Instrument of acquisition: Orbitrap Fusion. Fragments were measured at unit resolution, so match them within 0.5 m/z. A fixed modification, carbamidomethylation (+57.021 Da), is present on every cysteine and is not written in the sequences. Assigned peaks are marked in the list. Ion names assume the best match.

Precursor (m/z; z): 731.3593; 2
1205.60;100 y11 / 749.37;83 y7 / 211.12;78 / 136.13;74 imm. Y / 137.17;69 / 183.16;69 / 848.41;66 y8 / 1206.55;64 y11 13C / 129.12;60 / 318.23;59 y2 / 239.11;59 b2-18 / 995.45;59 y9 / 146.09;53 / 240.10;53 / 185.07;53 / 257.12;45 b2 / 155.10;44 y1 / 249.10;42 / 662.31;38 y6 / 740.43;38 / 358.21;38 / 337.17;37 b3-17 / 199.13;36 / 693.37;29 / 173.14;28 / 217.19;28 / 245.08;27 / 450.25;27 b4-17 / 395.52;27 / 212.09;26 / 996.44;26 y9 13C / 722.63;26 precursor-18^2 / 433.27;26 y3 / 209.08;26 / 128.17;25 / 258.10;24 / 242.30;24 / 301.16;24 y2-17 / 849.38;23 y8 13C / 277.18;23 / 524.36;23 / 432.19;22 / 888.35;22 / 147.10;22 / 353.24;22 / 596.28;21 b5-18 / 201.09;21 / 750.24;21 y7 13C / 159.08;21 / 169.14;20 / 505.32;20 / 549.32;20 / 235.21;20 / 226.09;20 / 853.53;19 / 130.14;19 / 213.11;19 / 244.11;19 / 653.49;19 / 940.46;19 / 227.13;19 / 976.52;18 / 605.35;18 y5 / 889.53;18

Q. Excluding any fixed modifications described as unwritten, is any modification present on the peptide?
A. Yes, this peptide has a heavy SILAC label on K13.

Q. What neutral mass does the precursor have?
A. 1460.704 Da [(m/z − 1.00728) × 2].

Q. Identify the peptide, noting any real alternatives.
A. QQPLFVSGGDDYK[Label:13C(6)15N(2)] 99%

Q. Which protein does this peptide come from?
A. Coatomer subunit alpha (COPA, P53621), residues 62 to 74.

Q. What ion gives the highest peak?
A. The ion at m/z 1205.60 is y11, corresponding to the last 11 residues (PLFVSGGDDYK), charge 1+.

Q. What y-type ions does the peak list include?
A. y1, y2, y3, y5, y6, y7, y8, y9 and y11.